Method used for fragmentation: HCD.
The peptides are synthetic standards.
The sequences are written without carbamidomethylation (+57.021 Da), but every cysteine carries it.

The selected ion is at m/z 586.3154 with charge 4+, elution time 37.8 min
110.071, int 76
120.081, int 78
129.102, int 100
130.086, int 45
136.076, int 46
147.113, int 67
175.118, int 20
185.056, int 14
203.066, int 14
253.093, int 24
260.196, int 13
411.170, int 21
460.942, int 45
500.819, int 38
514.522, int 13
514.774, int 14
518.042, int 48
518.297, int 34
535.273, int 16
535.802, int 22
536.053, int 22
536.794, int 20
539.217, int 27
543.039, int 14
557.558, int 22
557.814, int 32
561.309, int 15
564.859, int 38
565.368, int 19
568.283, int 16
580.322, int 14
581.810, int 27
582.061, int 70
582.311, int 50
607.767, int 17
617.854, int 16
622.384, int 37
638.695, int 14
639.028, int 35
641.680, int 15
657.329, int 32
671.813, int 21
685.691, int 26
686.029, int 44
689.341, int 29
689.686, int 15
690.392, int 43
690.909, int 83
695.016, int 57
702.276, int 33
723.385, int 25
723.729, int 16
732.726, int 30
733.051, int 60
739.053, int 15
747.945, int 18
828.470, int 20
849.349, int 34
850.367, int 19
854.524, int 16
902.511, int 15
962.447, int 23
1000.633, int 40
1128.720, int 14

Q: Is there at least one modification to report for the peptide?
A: Negative.

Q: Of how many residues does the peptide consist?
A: Number of residues: 19.

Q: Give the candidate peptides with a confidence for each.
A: DSAHQYFIHDKPFIRNLLK (confidence 0.99)

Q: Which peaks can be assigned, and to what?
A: 110.071 is immonium H, 120.081 is immonium F, 129.102 is y1-H2O, 130.086 is y1-NH3, 136.076 is immonium Y, 147.113 is y1, 185.056 is b2-H2O, 203.066 is b2, 253.093 is int HD, 260.196 is y2, 411.170 is b4, 460.942 is y11^3, 500.819 is y8^2, 518.042 is y16^4, 518.297 is y16^4 M+1, 535.802 is y17^4, 536.053 is y17^4 M+1, 539.217 is b5, 557.558 is y18^4, 557.814 is y18^4 M+1, 564.859 is y9^2, 581.810 is precursor-H2O^4, 582.061 is precursor-NH3^4, 582.311 is precursor-NH3^4 M+1, 607.767 is b10^2, 622.384 is y10^2, 657.329 is b16^3, 671.813 is b11^2, 690.392 is y16^3, 690.909 is y11^2, 695.016 is b17^3, 702.276 is b6, 732.726 is b18^3, 849.349 is b7, 902.511 is y14^2, 962.447 is b8, 1000.633 is y8, 1128.720 is y9